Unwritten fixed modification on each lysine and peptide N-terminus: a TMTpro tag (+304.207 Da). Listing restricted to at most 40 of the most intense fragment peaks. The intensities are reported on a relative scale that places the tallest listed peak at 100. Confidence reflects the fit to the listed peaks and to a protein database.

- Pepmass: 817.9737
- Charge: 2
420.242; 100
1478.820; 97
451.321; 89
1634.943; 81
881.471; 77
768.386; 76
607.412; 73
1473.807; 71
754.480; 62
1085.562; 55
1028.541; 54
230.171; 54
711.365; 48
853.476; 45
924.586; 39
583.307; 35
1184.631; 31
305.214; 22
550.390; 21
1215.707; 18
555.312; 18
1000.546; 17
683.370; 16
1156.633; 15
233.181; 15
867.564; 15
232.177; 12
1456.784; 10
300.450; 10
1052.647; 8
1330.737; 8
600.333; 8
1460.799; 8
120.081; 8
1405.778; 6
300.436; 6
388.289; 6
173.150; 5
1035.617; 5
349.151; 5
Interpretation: DYQGLFGVK (confident, 99%)
PTMs: only the fixed ones; Molecular formula: C64[13C]14H121N13[15N]4O20; Monoisotopic mass: 1633.9325 Da; From protein: Actin-binding LIM protein 1 (ABLIM1, O14639); Protein positions: 276-284; Protein's organism: Homo sapiens; Observed mass: 1633.933 Da; Stretches of unproven order: none
Peak assignments: {"120.081": "immonium F", "305.214": "cleaved tag", "349.151": "int YQG", "420.242": "b1", "451.321": "y1", "550.390": "y2", "555.312": "a2", "583.307": "b2", "607.412": "y3", "683.370": "a3", "711.365": "b3", "754.480": "y4", "768.386": "b4", "853.476": "a5", "867.564": "y5", "881.471": "b5", "924.586": "y6", "1000.546": "a6", "1028.541": "b6", "1035.617": "y7-NH3", "1052.647": "y7", "1085.562": "b7", "1156.633": "a8", "1184.631": "b8", "1215.707": "y8", "1634.943": "parent"}

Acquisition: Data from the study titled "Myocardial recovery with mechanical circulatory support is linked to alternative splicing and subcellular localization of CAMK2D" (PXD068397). The analysed material came from Homo sapiens. The proteins were cleaved with trypsin. Data were collected on Q Exactive HF-X. Charge deconvolution was applied to those fragments whose charge was readable.